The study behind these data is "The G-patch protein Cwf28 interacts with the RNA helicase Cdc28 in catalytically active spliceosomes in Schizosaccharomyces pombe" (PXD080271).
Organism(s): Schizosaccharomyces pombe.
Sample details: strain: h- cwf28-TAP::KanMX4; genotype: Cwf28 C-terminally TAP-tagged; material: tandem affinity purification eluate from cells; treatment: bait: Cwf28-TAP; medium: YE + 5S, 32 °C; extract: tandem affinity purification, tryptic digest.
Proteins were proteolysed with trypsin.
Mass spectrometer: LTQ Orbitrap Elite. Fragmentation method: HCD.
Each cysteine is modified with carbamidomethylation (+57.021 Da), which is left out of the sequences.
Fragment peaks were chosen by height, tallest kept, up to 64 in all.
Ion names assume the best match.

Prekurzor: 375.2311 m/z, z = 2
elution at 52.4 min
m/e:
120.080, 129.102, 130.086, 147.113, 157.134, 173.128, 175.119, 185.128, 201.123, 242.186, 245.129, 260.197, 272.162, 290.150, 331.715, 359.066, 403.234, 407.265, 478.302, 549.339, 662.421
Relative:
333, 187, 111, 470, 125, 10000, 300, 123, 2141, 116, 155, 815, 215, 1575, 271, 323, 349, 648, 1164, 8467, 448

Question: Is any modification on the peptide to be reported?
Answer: No modifications to list.

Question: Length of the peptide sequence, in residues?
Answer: Residue count: 7.

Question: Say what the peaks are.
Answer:
a2 173.128
y5 549.339
b2 201.123
int. AAF 290.150
y4 478.302
y2 260.197
y3 407.265
y1 147.113
y6 662.421
int. LAAF 403.234
F immonium 120.080
y6^2 331.715
b3 272.162
y1-H2O 129.102
int. LA-CO 157.134
int. LA 185.128
y2-H2O 242.186
y1-NH3 130.086

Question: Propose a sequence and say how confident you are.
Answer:
* SLAAFLK (confidence 0.99)

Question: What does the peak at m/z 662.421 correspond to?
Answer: That's y6 at m/z 662.421, in other words the last 6 residues (LAAFLK), charge 1+.

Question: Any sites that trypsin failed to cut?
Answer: Count: 0.